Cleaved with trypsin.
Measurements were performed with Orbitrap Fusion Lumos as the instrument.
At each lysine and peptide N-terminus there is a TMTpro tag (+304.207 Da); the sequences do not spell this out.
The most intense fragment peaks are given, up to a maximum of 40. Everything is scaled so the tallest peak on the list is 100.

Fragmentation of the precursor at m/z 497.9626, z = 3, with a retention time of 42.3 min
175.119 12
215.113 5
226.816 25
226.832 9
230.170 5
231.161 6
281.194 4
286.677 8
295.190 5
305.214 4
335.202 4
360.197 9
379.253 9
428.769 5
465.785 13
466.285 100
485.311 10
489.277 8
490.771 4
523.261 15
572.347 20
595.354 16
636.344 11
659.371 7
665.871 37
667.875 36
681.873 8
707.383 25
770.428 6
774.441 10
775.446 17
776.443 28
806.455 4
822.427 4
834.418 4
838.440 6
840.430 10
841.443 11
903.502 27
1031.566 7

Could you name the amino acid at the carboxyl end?
Arginine, symbol R.

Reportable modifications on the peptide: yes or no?
No modification to report.

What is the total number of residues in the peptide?
11 residues long.

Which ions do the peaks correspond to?
175.119 -> y1; 215.113 -> y2-17; 231.161 -> b1^2+; 286.677 -> b2-17^2+; 295.190 -> b2^2+; 305.214 -> tag ion; 335.202 -> b3-17^2+; 360.197 -> y4; 428.769 -> b5^2+; 485.311 -> b6^2+; 523.261 -> y5; 572.347 -> b2-17; 595.354 -> b8^2+; 636.344 -> y6; 707.383 -> y7; 806.455 -> y8; 903.502 -> y9; 1031.566 -> y10

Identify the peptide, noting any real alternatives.
RQPVAIYGAGR
Confidence: 0.99

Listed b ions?
b1, b2, b5, b6 and b8.

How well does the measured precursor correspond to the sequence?
The calculated m/z is 497.9620, so the error is +1.2 ppm.

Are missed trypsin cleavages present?
It contains 1, located after R1.